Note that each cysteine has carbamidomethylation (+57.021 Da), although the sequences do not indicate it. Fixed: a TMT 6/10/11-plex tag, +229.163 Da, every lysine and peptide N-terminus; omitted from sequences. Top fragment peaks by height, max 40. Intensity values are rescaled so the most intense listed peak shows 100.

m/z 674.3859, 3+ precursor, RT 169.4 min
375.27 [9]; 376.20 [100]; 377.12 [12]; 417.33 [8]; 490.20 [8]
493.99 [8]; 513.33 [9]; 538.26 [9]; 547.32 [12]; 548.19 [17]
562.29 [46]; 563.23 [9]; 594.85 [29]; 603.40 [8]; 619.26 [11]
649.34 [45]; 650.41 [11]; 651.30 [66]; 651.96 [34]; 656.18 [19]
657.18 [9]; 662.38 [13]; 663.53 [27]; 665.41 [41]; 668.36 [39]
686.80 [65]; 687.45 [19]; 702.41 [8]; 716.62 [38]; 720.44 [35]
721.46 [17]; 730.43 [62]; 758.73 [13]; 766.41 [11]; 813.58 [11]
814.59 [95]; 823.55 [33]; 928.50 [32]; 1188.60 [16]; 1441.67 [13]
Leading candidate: EEVLLDPYIASWK, 99%
PTMs: only the fixed ones
Theoretical neutral mass: 2020.1287 Da
Mass error: +3.6 ppm
Matched intensity: 74%
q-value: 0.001
Source protein: Ceramide-1-phosphate transfer protein (CPTP, Q5TA50)
Residues: 25-37
Protein's organism: Homo sapiens
Stretches of unproven order: E1-L5
Ion assignments:
  376.20 y(1)
  377.12 y(1) isotope
  417.33 y(5)++
  490.20 y(6)-NH3++ or y(6)-H2O++
  513.33 b(7)++
  538.26 y(7)-H2O++
  547.32 y(7)++
  562.29 y(2)
  563.23 y(2) isotope
  594.85 b(8)++
  649.34 y(3)
  650.41 y(3) isotope
  651.30 b(9)++
  668.36 parent-H2O+++
  686.80 b(10)++
  702.41 y(4)-H2O
  720.44 y(4)
  721.46 y(4) isotope
  730.43 b(11)++
  813.58 b(5)
  814.59 b(12)-H2O++
  823.55 b(12)++
  928.50 b(6)
  1188.60 b(8)
  1441.67 b(11)-H2O

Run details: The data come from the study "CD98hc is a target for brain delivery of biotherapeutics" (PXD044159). Sample organism: Homo sapiens. Peptides were generated by digestion with trypsin. Run on Orbitrap Fusion, fragmented with CID. MS2 resolution: low (0.5 m/z tolerance).